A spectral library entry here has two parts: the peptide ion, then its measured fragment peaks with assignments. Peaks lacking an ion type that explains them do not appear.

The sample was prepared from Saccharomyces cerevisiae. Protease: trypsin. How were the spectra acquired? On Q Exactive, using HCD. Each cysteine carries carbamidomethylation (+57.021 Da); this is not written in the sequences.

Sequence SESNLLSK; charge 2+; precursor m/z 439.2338
84.0446 8 imm E-18
84.0810 18 imm K-17
86.0967 100 imm L/I
87.0555 5 imm N
102.0550 7 imm E
129.1020 19 y1-18
130.0859 12 y1-17
147.1123 24 y1
189.0864 48 a2
202.0817 11 internal SN
216.1337 5 y2-18
217.0812 18 b2
234.1439 23 y2
315.1652 14 internal SNL
347.2278 8 y3
661.3856 19 y6
Estimated confidence: almost certain

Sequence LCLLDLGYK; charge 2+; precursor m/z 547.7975
84.0811 9 imm K-17
86.0966 100 imm L/I
129.1016 11 y1-18
130.0858 5 y1-17
136.0753 6 imm Y
147.1123 12 y1
246.1261 15 a2
274.1209 24 b2
342.2010 6 internal LLD
367.1965 8 y3
480.2791 17 y4
595.3035 9 y5
708.3891 17 y6
821.4739 25 y7
981.4954 6 y8
Estimated confidence: almost certain

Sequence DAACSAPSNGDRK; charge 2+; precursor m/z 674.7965
129.1025 11 y1-18
133.0427 36 imm C(cam)
159.0753 13 a2
187.0714 50 b2
232.0763 9 internal AC
248.0686 13 internal CS
258.1071 16 b3
303.2132 10 y2
546.2498 14 y10(2+)
773.3882 100 y7
844.4155 30 y8
931.4532 43 y9
1091.4784 10 y10
Estimated confidence: almost certain

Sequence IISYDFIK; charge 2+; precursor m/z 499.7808
84.0811 9 imm K-17
86.0967 100 imm L/I
120.0806 14 imm F
129.1019 10 y1-18
130.0860 6 y1-17
136.0754 10 imm Y
147.1124 12 y1
173.1279 4 internal IS-28
199.1799 35 a2
201.1228 13 internal IS
227.1745 7 b2
260.1958 5 y2
366.1281 15 internal SYD
407.2640 4 y3
513.1969 5 internal SYDF
772.3862 18 y6
Estimated confidence: almost certain

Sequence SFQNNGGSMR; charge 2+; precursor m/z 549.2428
84.0445 24 imm Q-17
87.0553 7 imm N
101.0711 52 imm Q
112.0868 16 imm R-17
120.0805 60 imm F
175.1177 48 y1
207.1107 100 a2
235.1058 19 b2
306.1574 7 y2
423.1845 13 y8-18(2+)
507.2340 17 y5
604.2489 7 y6-17
735.3150 38 y7
846.3519 21 y8-17
863.3751 29 y8
Estimated confidence: almost certain